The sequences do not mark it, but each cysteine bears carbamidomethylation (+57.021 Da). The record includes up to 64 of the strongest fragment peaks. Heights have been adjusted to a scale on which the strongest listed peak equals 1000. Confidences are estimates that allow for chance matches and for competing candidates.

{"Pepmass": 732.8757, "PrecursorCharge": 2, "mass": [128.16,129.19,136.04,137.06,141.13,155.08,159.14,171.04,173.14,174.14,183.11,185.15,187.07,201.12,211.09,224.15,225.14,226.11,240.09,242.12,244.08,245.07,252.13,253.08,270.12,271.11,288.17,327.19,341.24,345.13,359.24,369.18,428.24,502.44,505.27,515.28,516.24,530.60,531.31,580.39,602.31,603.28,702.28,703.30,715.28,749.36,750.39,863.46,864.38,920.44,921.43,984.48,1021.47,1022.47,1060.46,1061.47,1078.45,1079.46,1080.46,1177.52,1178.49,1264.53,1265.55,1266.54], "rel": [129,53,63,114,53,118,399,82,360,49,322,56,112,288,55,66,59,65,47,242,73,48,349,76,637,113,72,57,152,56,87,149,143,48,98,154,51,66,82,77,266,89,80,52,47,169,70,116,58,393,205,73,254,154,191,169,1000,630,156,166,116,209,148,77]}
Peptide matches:
#1 VTSVGTGNFSSSVSK(+8) - 0.99
Formula: C55[13C]6H101N15[15N]2O24 | Theoretical neutral mass: 1463.7347 Da | Bond coverage: 12 of 14 | Protein's organism: Homo sapiens | Order not shown by the fragments: V1-T2, F9-S10
Explained peaks:
y(1)-H2O 137.06
y(1) 155.08
a(2) 173.14
b(2)-H2O 183.11
b(2) 201.12
y(2)-H2O 224.15
y(2) 242.12
b(3)-H2O 270.12
b(3) 288.17
y(3) 341.24
a(4) 359.24
b(4)-H2O 369.18
y(4) 428.24
y(5) 515.28
y(5) M+1 516.24
y(12)-H2O++ 580.39
y(6) or b(7) 602.31
y(7) 749.36
y(7) M+1 750.39
y(8) 863.46
y(8) M+1 864.38
y(9) 920.44
y(9) M+1 921.43
y(10) 1021.47
y(10) M+1 1022.47
y(11)-H2O 1060.46
y(11) 1078.45
y(11) M+1 1079.46
y(12) 1177.52
y(12) M+1 1178.49
y(13) 1264.53
y(13) M+1 1265.55

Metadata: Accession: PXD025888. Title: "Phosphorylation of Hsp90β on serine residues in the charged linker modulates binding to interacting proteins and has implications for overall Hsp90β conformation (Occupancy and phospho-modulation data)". The biological material was derived from Homo sapiens. Data were collected on Orbitrap Fusion. Fragment masses are of low resolution, good to about 0.5 m/z.